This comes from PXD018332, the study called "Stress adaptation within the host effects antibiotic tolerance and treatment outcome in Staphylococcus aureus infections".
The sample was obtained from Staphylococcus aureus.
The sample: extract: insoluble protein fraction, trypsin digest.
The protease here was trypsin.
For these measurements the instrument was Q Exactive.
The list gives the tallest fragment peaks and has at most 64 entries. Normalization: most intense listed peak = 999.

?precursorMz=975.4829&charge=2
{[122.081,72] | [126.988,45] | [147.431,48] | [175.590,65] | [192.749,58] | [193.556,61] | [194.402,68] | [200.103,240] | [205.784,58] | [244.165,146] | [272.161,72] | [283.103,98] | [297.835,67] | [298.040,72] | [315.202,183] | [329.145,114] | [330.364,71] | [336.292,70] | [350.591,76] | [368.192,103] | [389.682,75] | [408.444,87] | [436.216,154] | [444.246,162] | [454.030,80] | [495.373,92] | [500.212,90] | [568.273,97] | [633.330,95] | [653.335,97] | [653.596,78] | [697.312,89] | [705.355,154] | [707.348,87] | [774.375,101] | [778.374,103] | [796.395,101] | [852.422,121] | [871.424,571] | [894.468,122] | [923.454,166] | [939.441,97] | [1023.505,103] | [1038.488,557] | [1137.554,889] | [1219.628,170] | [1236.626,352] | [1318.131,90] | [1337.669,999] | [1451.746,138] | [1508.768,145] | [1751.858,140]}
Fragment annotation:
  244.165 y2
  315.202 y3
  444.246 y4
  705.355 y6
  852.422 y7
  923.454 y8
  1038.488 y9
  1137.554 y10
  1236.626 y11
  1337.669 y12
  200.103 b2
  329.145 b3
  500.212 b5
  697.312 b7-NH3
  894.468 b9-H2O
  272.161 int GLT
Sequences that fit:
1. AQENGLTVVDAFNFEAPK: 0.99
Modified residues: none; Matched intensity: 54%; Bond coverage: 13 of 17; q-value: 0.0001; Protein: Large ribosomal subunit protein uL4 (rplD, P61058); Taxon: Staphylococcus aureus; Residues the ladder does not order: A1-Q2, N4-G5, N13-F14, P17-K18